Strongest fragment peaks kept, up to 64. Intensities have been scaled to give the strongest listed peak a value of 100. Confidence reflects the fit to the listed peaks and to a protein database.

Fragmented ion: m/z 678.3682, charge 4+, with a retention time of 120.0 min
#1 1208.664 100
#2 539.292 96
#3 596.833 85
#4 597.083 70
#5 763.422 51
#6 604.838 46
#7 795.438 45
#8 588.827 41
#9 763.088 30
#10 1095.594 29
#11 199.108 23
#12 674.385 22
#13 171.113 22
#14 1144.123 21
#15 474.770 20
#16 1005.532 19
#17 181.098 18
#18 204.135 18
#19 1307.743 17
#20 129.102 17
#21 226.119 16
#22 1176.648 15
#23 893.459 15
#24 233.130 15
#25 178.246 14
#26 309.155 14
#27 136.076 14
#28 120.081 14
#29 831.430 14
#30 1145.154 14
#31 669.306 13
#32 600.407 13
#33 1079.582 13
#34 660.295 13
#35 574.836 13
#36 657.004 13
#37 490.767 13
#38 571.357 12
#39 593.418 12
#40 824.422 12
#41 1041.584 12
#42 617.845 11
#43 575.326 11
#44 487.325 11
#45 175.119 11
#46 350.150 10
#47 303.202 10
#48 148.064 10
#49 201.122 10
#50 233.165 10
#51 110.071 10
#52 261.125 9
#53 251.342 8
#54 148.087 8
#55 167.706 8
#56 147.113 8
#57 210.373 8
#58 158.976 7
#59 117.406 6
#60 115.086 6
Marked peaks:
y(12): 1208.664
y(22)^3 isotope: 763.422
y(12)^2: 604.838
y(23)^3: 795.438
y(22)^3: 763.088
y(21)^2: 1095.594
y(22)^2: 1144.123
y(2): 204.135
y(13): 1307.743
y(1)-18: 129.102
b(3): 226.119
b(4)-18: 309.155
Imm-F: 120.081
y(6): 600.407
y(5): 487.325
y(3): 303.202
Imm-H: 110.071
y(1): 147.113
Rank 1: AGPTPPAFVVLSHEVPGSTEHIALVGK
Confidence in the match: 90%
Calculated monoisotopic mass: 2709.4490 Da
Error: -2.0 ppm
Matched intensity: 38%
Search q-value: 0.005
Source protein: Leucine aminopeptidase 1 (lap-1, P34629)
Location: 226-252
Taxon: Caenorhabditis elegans
Observed mass: 2709.444 Da
Stretches of unproven order: A1-P3, A7-E14, P16-H21, A23-L24

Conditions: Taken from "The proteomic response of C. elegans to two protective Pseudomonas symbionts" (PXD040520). This one is from Caenorhabditis elegans. Conditions of this sample: material: whole body; genotype: wild type; treatment: Escherichia coli OP50 (control); time: 12 h post L4 (young adult); medium: peptone-free medium plates. Proteolysis: trypsin. Instrument used: Orbitrap Fusion Lumos. Fragmentation used: HCD.